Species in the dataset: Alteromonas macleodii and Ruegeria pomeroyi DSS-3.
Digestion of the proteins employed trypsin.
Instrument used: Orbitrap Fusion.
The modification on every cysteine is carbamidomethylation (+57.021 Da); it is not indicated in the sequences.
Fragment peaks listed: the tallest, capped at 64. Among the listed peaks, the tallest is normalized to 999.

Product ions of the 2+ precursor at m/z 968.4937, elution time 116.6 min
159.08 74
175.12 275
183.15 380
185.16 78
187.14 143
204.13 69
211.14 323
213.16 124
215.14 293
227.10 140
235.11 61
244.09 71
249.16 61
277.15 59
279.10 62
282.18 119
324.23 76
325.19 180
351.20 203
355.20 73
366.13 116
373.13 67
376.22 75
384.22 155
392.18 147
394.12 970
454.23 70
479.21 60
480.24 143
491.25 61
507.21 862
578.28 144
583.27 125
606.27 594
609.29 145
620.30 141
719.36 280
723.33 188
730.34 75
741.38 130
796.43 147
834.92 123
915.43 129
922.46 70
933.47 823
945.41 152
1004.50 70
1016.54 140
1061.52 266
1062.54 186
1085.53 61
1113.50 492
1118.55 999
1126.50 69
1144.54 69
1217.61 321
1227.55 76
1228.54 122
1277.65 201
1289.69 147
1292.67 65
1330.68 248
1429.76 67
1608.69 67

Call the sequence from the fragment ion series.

In neutral form, the 2+ precursor at m/z 968.4937 has a mass of 1934.973 Da.

Reading from the C-terminal end, the y series starts at water plus a proton (19.018):
y2 204.13: +185.11 = tentatively G + K, order unknown
y3 351.20: +147.07 = F
y4 480.24: +129.04 = E
y5 609.29: +129.05 = E
y6 723.33: +114.04 = N
y8 933.47: +210.14 = tentatively L/I + P, order unknown
y9 1004.50: +71.03 = A
y10 1061.52: +57.02 = G
y11 1118.55: +57.03 = G
y12 1217.61: +99.06 = V
y13 1330.68: +113.07 = L/I
y14 1429.76: +99.08 = V
MH+ minus the last y ion: 506.22 = a gap of unknown composition

From the N-terminus, the b series, with one proton (1.007) as its origin:
b? 394.12: +393.11 = a gap of unknown composition
b? 507.21: +113.09 = L/I
b? 606.27: +99.06 = V
b? 719.36: +113.09 = L/I

Reading, N- to C-terminus: [393.11 Da]LVLVGGA[210.14 Da]NEEF[185.11 Da] (unresolved stretches are given as masses). Mass does not tell L from I, so L stands for either.

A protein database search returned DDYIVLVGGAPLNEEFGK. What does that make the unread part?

DDY accounts for the 393.11 gap (calc. 393.117).
PL accounts for the 210.14 gap (calc. 210.137).
GK accounts for the 185.11 gap (calc. 185.116).
The whole peptide comes to 1934.963 Da, against 1934.973 measured.

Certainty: probable
Peak annotations:
183.15,int PL-CO
185.16,int IV-CO
204.13,y2
211.14,int PL
213.16,int IV
244.09,int NE
249.16,int YI-CO
277.15,int YI
279.10,int DY
282.18,int APL
325.19,int PLN
351.20,y3
366.13,a3
373.13,int NEE
376.22,int YIV
392.18,int DYI
394.12,b3
454.23,int PLNE
479.21,a4
480.24,y4
491.25,int DYIV
507.21,b4
578.28,a5
583.27,int PLNEE
606.27,b5
609.29,y5
719.36,b6
723.33,y6
730.34,int PLNEEF
933.47,y8
1004.50,y9
1061.52,y10
1118.55,y11
1217.61,y12
1330.68,y13
1429.76,y14